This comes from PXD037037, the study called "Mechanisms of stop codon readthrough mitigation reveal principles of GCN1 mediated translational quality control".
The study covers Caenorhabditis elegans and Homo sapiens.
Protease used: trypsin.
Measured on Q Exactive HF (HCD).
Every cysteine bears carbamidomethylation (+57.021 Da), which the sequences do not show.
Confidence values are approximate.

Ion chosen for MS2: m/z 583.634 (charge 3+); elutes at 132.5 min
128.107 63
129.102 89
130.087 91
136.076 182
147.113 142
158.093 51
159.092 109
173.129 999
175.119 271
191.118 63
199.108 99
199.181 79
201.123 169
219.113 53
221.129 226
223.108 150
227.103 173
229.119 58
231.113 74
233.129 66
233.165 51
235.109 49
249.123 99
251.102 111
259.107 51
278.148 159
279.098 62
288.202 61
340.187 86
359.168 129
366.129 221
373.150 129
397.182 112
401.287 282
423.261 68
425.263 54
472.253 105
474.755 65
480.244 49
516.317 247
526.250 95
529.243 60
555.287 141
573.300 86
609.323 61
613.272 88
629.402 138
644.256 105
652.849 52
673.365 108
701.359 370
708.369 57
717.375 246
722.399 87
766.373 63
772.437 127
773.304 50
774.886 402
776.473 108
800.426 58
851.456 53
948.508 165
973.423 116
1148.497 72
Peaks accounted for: y1 175.119 | y2 288.202 | y3 401.287 | y4 516.317 | y5 629.402 | y6 776.473 | y10++ 652.849 | y11++ 717.375 | y12++ 774.886 | b2 201.123 | b8 973.423 | y1-NH3 158.093 | y11-H2O++ 708.369 | y12-NH3++ 766.373 | a2 173.129
Peptide matches:
1. SIDERQDEFIDLLR - confident
Modifications: none
Molecular formula: C75H121N21O27
Theoretical neutral mass: 1747.8741 Da
Explained intensity: 39%
Cleavages seen: 9 of 13
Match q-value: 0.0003